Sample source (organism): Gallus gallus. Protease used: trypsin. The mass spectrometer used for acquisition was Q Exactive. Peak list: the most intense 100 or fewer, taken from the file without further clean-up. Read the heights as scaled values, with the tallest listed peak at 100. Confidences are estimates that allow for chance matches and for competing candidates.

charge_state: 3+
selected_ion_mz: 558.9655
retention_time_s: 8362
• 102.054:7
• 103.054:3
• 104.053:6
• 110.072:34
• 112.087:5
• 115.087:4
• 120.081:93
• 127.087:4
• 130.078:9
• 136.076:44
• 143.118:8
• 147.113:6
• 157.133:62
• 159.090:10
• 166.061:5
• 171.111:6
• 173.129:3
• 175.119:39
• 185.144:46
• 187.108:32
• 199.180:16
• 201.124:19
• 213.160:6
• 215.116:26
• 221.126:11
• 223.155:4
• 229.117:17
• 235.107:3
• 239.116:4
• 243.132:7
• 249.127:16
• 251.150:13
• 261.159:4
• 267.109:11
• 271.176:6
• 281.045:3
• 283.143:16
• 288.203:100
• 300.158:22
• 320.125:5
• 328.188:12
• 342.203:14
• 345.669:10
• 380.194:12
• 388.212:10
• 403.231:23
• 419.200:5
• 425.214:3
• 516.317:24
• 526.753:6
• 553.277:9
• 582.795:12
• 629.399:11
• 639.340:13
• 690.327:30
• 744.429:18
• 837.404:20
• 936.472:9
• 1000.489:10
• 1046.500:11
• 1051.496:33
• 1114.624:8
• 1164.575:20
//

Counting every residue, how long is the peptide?
It contains 13 residues.

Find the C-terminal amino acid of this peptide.
The residue is arginine (R).

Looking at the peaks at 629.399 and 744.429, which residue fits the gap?
The gap equals 115.030 and corresponds to aspartate (D), which has a residue mass of 115.027.

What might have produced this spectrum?
1. FYIHEIQDLIDIR 0.99

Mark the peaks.
110.07 (imm. H); 112.09 (imm. R-NH3); 120.08 (imm. F); 136.08 (imm. Y); 175.12 (y1); 223.16 (int(IH-CO)); 239.12 (int(HE-CO)); 251.15 (int(IH)); 267.11 (int(HE)); 271.18 (y2-NH3); 283.14 (a2); 288.20 (y2); 342.20 (int(DLI)); 345.67 (b5++); 380.19 (int(IHE)); 403.23 (y3); 516.32 (y4); 629.40 (y5); 690.33 (b5); 744.43 (y6); 1046.50 (b8); 1114.62 (y9)
Probable second peptide in the scan: AIDVIIDVFHQYSR, 3+, precursor 559.30. Ions: 300.16 (b3); 425.21 (y3); 553.28 (y4); 837.40 (y6); 936.47 (y7); 1051.50 (y8)